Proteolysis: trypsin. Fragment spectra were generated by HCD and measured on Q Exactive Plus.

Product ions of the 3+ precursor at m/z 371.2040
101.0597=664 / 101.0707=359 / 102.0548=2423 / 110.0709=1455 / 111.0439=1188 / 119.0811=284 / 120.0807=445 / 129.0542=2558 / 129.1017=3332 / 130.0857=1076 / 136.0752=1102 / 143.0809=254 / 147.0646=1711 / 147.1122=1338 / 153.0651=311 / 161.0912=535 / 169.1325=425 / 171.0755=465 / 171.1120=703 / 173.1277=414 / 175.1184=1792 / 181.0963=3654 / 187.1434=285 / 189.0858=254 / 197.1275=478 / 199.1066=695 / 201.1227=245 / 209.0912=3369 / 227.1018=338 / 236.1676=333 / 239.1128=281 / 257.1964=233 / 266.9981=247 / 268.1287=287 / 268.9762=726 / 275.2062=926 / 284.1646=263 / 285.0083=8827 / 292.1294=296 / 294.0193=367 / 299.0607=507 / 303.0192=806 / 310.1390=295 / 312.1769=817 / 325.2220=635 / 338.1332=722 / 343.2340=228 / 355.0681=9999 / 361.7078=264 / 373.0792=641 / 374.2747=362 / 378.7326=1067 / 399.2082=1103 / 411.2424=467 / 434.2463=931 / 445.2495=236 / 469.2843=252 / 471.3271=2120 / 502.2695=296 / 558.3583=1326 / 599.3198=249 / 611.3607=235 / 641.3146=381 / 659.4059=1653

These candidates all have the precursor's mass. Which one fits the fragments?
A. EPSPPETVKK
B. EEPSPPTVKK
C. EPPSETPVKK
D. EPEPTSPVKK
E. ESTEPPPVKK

D, namely EPEPTSPVKK. b and y ions with a match: 4 for A, 4 for B, 6 for C, 9 for D and 5 for E.

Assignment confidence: high
Marked peaks: 102.0548 -> a1, 129.1017 -> y1-18, 130.0857 -> y1-17, 147.1122 -> y1, 199.1066 -> a2, 209.0912 -> b2-18, 227.1018 -> b2, 236.1676 -> y4^2, 257.1964 -> y2-18, 275.2062 -> y2, 325.2220 -> PVK internal, 338.1332 -> b3-18, 374.2747 -> y3, 378.7326 -> y7^2, 434.2463 -> y8-18^2, 471.3271 -> y4, 558.3583 -> y5, 659.4059 -> y6